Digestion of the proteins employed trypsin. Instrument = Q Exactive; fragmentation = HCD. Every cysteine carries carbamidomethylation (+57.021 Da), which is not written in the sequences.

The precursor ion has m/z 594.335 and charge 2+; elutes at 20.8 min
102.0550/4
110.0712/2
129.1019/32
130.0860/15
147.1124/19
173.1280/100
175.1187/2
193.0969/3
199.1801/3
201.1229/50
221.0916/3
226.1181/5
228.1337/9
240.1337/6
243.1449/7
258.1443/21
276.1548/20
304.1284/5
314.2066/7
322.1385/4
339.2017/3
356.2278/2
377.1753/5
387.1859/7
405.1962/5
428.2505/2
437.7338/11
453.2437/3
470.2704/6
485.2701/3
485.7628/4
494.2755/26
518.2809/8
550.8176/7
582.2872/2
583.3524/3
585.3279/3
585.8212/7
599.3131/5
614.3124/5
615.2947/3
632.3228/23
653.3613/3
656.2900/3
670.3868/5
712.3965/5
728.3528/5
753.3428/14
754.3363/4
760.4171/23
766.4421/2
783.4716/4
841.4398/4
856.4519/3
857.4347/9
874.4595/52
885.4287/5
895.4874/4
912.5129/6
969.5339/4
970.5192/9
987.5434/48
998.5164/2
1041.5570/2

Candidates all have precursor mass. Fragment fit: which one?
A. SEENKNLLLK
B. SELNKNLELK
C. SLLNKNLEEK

C fits best. Count of matched b and y ions: 3 for A, 3 for B and 18 for C.

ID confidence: 0.99
Peak labels: 102.06 is Imm-E, 129.10 is y_1-18, 130.09 is y_1-17, 147.11 is y_1, 173.13 is a_2, 201.12 is b_2, 228.13 is internal LN, 243.14 is internal NK, 258.14 is y_2-18, 276.15 is y_2, 314.21 is b_3, 356.23 is internal LNK, 387.19 is y_3-18, 405.20 is y_3, 428.25 is b_4, 437.73 is y_7^2, 470.27 is internal LNKN, 485.27 is y_8-18^2, 485.76 is y_8-17^2, 494.28 is y_8^2, 518.28 is y_4, 550.82 is y_9^2, 585.33 is prec-18^2, 585.82 is prec-17^2, 614.31 is y_5-18, 615.29 is y_5-17, 632.32 is y_5, 653.36 is b_6-17, 670.39 is b_6, 760.42 is y_6, 766.44 is b_7-17, 783.47 is b_7, 856.45 is y_7-18, 857.43 is y_7-17, 874.46 is y_7, 895.49 is b_8-17, 912.51 is b_8, 969.53 is y_8-18, 970.52 is y_8-17, 987.54 is y_8, 1041.56 is b_9